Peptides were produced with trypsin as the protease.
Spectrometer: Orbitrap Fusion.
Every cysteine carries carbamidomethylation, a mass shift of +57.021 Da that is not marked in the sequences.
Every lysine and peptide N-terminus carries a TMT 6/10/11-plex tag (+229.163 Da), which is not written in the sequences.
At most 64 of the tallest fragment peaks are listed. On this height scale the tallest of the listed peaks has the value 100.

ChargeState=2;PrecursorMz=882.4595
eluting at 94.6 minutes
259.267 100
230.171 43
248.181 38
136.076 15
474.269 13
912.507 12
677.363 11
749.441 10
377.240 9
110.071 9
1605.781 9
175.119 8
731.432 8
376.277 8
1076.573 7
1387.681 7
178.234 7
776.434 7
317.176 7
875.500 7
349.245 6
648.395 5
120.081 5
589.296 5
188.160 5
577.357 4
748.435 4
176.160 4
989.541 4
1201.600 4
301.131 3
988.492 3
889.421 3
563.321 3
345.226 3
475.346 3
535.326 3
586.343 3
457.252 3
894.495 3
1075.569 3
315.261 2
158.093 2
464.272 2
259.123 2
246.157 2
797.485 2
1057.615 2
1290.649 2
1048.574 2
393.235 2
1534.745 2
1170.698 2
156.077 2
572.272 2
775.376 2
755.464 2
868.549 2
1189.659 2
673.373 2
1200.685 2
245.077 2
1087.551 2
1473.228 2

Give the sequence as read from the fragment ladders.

The precursor appears at m/z 882.4595 with charge 2+; its neutral mass is 1762.904 Da.

y ions in order from the C-terminus, measured from water plus a proton (19.018):
y1 175.119: +156.101 = R
y2 246.157: +71.038 = A
y3 345.226: +99.069 = V
y4 474.269: +129.043 = E
y5 589.296: +115.027 = D
y6 775.376: +186.080 = W
y7 889.421: +114.045 = N
y8 988.492: +99.071 = V
y9 1087.551: +99.059 = V
y10 1201.600: +114.049 = N
y11 1387.681: +186.081 = W
Step from the last y ion to MH+: 376.23 = F with the terminal +229.16

b series read N-terminus first; origin at a proton (1.007):
b1 377.240: +376.233 = F with the terminal +229.16
b2 563.321: +186.081 = W
b3 677.363: +114.042 = N
b4 776.434: +99.071 = V
b5 875.500: +99.066 = V
b6 989.541: +114.041 = N
b8 1290.649: +301.108 = perhaps D + W (order unknown)

The peptide in the match is FWNVVNWDEVAR, at 1762.899 Da by calculation.

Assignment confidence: 99%
Annotation: y1 = 175.119, y2 = 246.157, y3 = 345.226, y4 = 474.269, y5 = 589.296, y6 = 775.376, y7 = 889.421, y8 = 988.492, y9 = 1087.551, y10 = 1201.600, y11 = 1387.681, b1 = 377.240, b2 = 563.321, b3 = 677.363, b4 = 776.434, b5 = 875.500, b6 = 989.541, b8 = 1290.649, y1-NH3 = 158.093, y5-NH3 = 572.272, a1 = 349.245, a2 = 535.326, a4 = 748.435, imm F = 120.081, cleaved tag = 230.171